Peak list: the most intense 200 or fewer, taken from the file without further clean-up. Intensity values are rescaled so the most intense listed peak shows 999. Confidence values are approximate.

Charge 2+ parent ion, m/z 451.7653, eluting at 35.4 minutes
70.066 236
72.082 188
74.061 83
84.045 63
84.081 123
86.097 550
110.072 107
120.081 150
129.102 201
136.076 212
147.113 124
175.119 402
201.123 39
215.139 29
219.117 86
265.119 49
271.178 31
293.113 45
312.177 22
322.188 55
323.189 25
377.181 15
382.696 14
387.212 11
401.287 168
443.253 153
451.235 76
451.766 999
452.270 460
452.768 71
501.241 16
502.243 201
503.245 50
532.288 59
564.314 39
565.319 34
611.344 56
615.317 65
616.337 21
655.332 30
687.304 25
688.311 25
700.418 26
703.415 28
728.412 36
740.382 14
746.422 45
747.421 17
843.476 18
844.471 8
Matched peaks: 175.119 = y1, 401.287 = y3, 746.422 = y6, 502.243 = b4, 728.412 = b6, 271.178 = y2-NH3, 700.418 = a6, 443.253 = precursor-NH3++, 451.766 = precursor++, 72.082 = immonium V, 86.097 = immonium L/I, 452.270 = precursor++ M+1, 452.768 = precursor++ M+2, 503.245 = b4 M+1, 747.421 = y6 M+1
Sequence: RMVDILR [98%]
Modified residues: none
Precursor mass error: -0.8 ppm
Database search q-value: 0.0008

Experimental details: Derived from Mus musculus. Conditions of this sample: material: nuclear extract; extract: GFP-trap immunoprecipitate. The digesting enzyme was trypsin. MS2 spectra: HCD, acquired on Q Exactive HF-X.